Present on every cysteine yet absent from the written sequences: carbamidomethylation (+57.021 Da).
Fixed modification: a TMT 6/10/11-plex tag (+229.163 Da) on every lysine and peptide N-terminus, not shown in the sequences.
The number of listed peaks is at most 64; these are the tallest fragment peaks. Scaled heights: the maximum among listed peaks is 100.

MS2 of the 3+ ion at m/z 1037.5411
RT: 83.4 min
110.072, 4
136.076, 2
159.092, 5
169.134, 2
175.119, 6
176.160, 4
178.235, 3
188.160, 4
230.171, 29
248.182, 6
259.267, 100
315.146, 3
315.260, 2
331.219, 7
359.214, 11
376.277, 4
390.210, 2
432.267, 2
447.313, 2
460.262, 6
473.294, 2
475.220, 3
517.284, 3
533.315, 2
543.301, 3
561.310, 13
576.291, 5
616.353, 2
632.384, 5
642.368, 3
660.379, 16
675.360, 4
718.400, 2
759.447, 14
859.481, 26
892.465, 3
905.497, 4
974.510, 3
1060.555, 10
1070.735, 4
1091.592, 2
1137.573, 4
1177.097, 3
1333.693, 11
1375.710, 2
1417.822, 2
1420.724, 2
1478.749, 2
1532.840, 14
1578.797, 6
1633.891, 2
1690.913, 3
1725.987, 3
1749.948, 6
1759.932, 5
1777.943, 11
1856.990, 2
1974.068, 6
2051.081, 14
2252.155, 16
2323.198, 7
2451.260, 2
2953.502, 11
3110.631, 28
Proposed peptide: ETTVVWDKDTGSPVYN[+0.9840]AIVWQSR - 0.99
Mods: deamidation on N16
Formula: C135[13C]8H218N32[15N]2O43
Error: -3.6 ppm
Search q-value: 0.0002
From protein: Glycerol kinase (glpK, P18157)
Location: 83-105
Observed mass: 3109.601 Da
Ion assignments: 136.076 = Y immonium, 159.092 = W immonium, 175.119 = y1+, 230.171 = whole tag, 315.146 = WQ internal, 331.219 = a1+, 359.214 = b1+, 390.210 = y3+, 432.267 = a2+, 460.262 = b2+, 473.294 = DK internal, 475.220 = PVYN[+0.9840] internal, 533.315 = a3+, 543.301 = b3-H2O+, 561.310 = b3+, 576.291 = y4+, 632.384 = a4+, 642.368 = b4-H2O+, 660.379 = b4+, 675.360 = y5+, 759.447 = b5+, 859.481 = y7+, 974.510 = y8+, 1060.555 = b7+, 1137.573 = y9+, 1333.693 = y11+, 1417.822 = b8+, 1420.724 = y12+, 1532.840 = b9+, 1578.797 = y14+, 1633.891 = b10+, 1690.913 = b11+, 1749.948 = a12+, 1759.932 = b12-H2O+, 1777.943 = b12+, 1856.990 = b13-H2O+, 1974.068 = b14+, 2051.081 = y16+, 2252.155 = b16+, 2323.198 = b17+, 2451.260 = y19+, 3110.631 = prec+

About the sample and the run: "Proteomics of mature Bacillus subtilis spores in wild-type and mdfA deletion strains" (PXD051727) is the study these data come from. The sample comes from Bacillus subtilis PY79. Proteins were subjected to digestion with trypsin. MS/MS acquired on Orbitrap Fusion.